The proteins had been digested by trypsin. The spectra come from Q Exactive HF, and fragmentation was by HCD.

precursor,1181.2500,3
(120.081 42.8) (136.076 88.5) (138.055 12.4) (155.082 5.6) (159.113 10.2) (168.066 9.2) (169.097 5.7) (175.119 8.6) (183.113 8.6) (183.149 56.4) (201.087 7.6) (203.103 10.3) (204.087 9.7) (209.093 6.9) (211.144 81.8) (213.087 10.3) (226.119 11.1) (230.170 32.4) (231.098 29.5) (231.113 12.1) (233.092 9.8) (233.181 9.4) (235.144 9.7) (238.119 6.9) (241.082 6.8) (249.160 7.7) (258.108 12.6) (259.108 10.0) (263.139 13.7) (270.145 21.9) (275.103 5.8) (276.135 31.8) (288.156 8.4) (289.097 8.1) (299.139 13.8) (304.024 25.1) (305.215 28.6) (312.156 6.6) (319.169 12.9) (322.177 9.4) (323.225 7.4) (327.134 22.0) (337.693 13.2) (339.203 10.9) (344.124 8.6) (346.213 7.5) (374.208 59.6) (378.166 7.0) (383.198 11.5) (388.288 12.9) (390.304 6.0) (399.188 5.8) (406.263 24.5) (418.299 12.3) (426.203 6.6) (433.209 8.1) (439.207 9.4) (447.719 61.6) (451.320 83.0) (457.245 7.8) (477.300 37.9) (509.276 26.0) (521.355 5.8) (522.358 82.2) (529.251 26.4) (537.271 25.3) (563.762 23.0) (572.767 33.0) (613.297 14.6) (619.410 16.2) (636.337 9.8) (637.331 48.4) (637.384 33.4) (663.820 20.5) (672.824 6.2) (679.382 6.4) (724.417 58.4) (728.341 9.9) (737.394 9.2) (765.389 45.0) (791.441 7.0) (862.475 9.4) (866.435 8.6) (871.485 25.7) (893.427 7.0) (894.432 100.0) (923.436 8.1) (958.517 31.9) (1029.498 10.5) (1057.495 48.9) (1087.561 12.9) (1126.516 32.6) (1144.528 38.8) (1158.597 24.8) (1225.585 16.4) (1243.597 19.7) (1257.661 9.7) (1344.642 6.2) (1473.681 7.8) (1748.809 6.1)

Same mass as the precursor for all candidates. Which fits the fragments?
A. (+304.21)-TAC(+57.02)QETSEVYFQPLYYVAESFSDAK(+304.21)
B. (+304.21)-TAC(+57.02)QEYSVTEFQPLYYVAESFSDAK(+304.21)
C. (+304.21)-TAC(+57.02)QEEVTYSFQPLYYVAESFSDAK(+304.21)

Candidate B, (+304.21)-TAC(+57.02)QEYSVTEFQPLYYVAESFSDAK(+304.21).

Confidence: almost certain
Labelled peaks: 451.32: y1; 522.36: y2; 637.38: y3; 724.42: y4; 871.49: y5; 958.52: y6; 1087.56: y7; 1158.60: y8; 1257.66: y9; 406.26: b1; 477.30: b2; 637.33: b3; 765.39: b4; 894.43: b5; 1057.50: b6; 1144.53: b7; 1243.60: b8; 1344.64: b9; 1473.68: b10; 1748.81: b12; 1126.52: b7-H2O; 1225.59: b8-H2O; 737.39: a4; 866.44: a5; 1029.50: a6; 183.15: internal PL-CO; 201.09: internal AE; 203.10: internal TE-CO; 211.14: internal PL; 213.09: internal TE-H2O; 226.12: internal QP; 231.10: internal TE; 235.14: internal YV-CO; 258.11: internal QE; 263.14: internal YV; 270.15: internal SVT-H2O; 276.14: internal FQ; 288.16: internal SVT; 289.10: internal C(+57.02)Q; 299.14: internal YY-CO; 327.13: internal YY; 339.20: internal QPL; 374.21: internal PLY; 378.17: internal TEF; 426.20: internal YYV; 537.27: internal PLYY; 636.34: internal PLYYV; 120.08: imm. F; 136.08: imm. Y; 305.22: intact tag